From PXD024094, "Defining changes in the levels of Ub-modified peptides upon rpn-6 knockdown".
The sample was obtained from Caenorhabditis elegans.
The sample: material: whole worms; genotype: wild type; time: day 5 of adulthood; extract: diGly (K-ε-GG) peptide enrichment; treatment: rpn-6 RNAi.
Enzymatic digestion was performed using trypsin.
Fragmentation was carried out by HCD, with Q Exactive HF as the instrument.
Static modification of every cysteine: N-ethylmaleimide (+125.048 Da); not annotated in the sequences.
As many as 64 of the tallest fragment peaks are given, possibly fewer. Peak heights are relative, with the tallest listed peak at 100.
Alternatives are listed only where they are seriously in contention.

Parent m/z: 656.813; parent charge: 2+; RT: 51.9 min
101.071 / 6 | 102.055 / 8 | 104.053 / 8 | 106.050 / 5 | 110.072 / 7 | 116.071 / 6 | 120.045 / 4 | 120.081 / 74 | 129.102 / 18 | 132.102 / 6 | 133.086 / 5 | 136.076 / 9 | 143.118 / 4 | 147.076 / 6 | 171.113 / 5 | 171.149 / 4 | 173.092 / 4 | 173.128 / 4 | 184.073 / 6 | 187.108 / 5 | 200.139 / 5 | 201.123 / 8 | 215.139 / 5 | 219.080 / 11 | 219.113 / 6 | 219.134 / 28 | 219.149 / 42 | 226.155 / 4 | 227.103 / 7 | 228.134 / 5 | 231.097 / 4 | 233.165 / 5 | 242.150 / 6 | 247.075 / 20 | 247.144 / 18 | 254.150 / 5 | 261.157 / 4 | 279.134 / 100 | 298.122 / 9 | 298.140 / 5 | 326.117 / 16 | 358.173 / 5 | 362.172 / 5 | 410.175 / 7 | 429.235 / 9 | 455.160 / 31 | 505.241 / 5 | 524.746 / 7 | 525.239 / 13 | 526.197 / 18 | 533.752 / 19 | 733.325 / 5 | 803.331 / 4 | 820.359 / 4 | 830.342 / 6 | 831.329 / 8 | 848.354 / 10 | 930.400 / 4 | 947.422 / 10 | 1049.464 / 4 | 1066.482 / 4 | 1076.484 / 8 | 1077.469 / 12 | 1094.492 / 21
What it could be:
1) VFDK(gg)DGNGFIS (confidence 0.99)
Calculated mass: 1311.6095 Da
Bonds covered: 5 of 10
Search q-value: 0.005
Organism: Caenorhabditis elegans
Neutral mass: 1311.611 Da
Annotation:
* 120.081 = immonium F
* 219.149 = a2
* 219.134 = y2
* 1094.492 = b9
* 247.144 = b2
* 1077.469 = b9-NH3
* 947.422 = b8
* 201.123 = y2-H2O
* 1076.484 = b9-H2O
* 362.172 = b3
* 505.241 = int FDK(gg)
* 106.050 = y1
* 930.400 = b8-NH3
* 1049.464 = y9-NH3
* 1066.482 = y9